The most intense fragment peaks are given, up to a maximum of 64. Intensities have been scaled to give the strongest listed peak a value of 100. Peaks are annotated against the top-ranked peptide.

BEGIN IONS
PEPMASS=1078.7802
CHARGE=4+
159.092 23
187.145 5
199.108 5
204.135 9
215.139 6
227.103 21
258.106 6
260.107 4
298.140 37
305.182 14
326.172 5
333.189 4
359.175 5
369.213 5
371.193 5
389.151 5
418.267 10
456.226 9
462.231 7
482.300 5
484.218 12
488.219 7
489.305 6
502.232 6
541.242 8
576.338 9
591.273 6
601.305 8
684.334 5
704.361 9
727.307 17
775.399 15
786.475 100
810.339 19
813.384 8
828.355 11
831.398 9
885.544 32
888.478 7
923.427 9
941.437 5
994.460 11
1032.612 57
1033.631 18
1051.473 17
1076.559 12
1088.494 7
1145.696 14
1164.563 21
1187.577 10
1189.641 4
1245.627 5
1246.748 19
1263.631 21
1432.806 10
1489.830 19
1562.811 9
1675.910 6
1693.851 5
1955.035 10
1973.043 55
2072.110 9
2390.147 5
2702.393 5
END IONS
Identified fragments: 333.189 -> y3 +GTR, 462.231 -> y4 +E, 591.273 -> y5 +E, 704.361 -> y6 +I, 775.399 -> y7 +A, 888.478 -> y8 +I, 1076.559 -> y10 +ST, 1189.641 -> y11 +I, 1562.811 -> b15, 1693.851 -> b16 +M, 2390.147 -> b23-H2O
Best candidate: TTDVTGIIHLPEGVEMVMPGDNTEMNVELISTIAIEEGTR
Confidence in the match: fairly high, 90%
Modifications: none
Elemental formula: C183H303N47O66S3
Bonds covered: 10 of 39
Observed mass: 4311.092 Da

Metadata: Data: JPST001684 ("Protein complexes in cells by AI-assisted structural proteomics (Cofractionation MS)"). The sample under study is from Bacillus subtilis subsp. subtilis str. 168. Conditions of this sample: strain: 168. Digestion: trypsin. The instrument in this experiment was Q Exactive.